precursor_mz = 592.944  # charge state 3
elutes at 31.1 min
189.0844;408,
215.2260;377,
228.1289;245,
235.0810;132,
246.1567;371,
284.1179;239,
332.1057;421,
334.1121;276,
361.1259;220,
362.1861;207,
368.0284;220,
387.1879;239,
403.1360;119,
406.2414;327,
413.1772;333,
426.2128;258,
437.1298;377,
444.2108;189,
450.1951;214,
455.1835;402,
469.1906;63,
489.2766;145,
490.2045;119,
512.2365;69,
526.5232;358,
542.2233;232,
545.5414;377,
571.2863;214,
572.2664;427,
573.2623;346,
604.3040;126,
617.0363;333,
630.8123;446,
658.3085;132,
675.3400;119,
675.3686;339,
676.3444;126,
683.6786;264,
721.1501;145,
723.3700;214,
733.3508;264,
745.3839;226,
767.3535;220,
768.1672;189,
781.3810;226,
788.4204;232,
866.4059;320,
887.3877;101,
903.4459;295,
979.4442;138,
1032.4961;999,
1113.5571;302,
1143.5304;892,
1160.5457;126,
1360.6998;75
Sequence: SEDSVVQEDLADKDAR (prob. 99%)
Mods: none | Calculated mass: 1775.8174 Da | Share of listed intensity explained: 33% | From protein: Annexin (anxa1a, A0A6P6K928) | Position in protein: 183-198 | Precursor neutral mass: 1775.810 Da
Ion assignments:
  189.0844 a2
  246.1567 y2
  332.1057 b3
  489.2766 y4
  572.2664 y10-NH3²⁺
  604.3040 y5
  658.3085 y6-NH3
  675.3400 y6
  723.3700 y13²⁺
  788.4204 y7
  903.4459 y8
  1032.4961 y9
  1143.5304 y10-NH3
  1160.5457 y10

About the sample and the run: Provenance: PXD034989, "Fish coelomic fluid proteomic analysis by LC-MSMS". Protease used: trypsin. The data come from timsTOF Pro.